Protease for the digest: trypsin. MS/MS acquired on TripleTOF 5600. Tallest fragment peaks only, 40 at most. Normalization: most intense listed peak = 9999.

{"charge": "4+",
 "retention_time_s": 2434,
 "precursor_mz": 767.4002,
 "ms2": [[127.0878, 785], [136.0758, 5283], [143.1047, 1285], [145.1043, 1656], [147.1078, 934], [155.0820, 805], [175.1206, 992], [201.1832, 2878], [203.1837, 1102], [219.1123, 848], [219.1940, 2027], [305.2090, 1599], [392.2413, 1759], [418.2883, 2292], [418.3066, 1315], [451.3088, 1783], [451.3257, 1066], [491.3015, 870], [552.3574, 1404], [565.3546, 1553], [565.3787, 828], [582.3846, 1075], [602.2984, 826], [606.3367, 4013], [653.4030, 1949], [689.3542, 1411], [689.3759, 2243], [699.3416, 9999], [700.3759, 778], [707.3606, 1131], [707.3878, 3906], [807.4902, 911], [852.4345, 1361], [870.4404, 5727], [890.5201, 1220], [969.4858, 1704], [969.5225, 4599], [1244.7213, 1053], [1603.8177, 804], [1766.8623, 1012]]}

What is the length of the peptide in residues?
The peptide has 22 residues.

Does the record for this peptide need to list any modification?
Modified: yes (an iTRAQ 8-plex tag on the N-terminus and an iTRAQ 8-plex tag on K15).

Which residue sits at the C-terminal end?
Arginine (R).

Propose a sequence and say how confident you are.
- (itraq8)-SVDTYVFALYDEDLK(itraq8)PGPGSER, probability 99%

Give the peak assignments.
int(PG-28) 127.0878, Y immonium 136.0758, int(PG) 155.0820, y1 175.1206, int(FA) 219.1123, cleaved tag 305.2090, b1 392.2413, y6 602.2984, b3 606.3367, b4-18 689.3759, y7 699.3416, b4 707.3878, b5-18 852.4345, b5 870.4404, b6 969.5225, y9 1244.7213, y12 1603.8177, y13 1766.8623

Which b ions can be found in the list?
b1, b3, b4, b5 and b6.